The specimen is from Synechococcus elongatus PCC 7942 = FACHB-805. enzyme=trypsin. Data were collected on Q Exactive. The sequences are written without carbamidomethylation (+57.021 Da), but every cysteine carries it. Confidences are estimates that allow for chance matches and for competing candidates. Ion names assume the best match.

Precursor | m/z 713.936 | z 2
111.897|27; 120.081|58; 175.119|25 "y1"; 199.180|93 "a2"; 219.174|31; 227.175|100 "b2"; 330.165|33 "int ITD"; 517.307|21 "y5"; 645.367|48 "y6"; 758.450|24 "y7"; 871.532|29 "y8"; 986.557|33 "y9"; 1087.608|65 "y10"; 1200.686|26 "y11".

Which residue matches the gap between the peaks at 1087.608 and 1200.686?
Here the gap is 113.078, a match for leucine or isoleucine (L/I) with its residue mass of 113.084.

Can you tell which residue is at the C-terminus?
Arginine [R].

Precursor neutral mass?
That works out to 1425.857 Da: (m/z − 1.00728) × 2.

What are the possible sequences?
LLITDLIQALSAR, confident, 99%

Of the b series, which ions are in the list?
b2.

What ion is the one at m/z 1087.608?
m/z 1087.608 is labelled y10, which refers to the last 10 residues (TDLIQALSAR), charge 1+.

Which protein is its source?
Uncharacterized protein SEC0011 (SEC0011, Q8KPU7), residues 111 to 123 (shared; other genes: 2).

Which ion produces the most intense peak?
At m/z 227.175: b2, corresponding to the first 2 residues (LL), charge 1+.